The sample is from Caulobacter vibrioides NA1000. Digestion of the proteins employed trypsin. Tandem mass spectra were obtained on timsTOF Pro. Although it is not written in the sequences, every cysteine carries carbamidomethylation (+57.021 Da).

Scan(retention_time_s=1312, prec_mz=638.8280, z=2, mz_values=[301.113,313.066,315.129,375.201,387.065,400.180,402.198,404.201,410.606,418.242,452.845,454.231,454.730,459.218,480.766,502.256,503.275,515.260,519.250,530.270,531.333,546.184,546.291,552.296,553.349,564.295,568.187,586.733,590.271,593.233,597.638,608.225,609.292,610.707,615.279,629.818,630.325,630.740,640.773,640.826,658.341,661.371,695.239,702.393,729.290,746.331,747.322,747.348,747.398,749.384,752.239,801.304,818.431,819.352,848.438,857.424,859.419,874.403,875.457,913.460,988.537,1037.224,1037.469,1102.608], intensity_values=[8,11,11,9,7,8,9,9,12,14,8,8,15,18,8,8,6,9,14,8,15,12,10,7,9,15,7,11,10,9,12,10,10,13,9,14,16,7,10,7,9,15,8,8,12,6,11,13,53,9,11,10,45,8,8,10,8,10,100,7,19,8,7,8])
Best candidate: SSNLGASEISGVR (confident, 99%)
Formula: C51H89N17O21 | Backbone bonds with an ion: 6 of 12 | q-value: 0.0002 | Source protein: Imidazolonepropionase related amidohydrolase (CCNA_02051, A0A0H3C8U8) | Protein positions: 81-93 | Precursor neutral mass: 1275.641 Da | Cleavage: one end was not made by the enzyme
Interpreted peaks:
b4: 402.20
y4: 418.24
b5: 459.22
y5: 531.33
precursor-H2O²⁺: 629.82
precursor-NH3²⁺: 630.33
b8-NH3: 729.29
b8: 746.33
y7: 747.40
y8: 818.43
b9: 859.42
y9: 875.46
y10: 988.54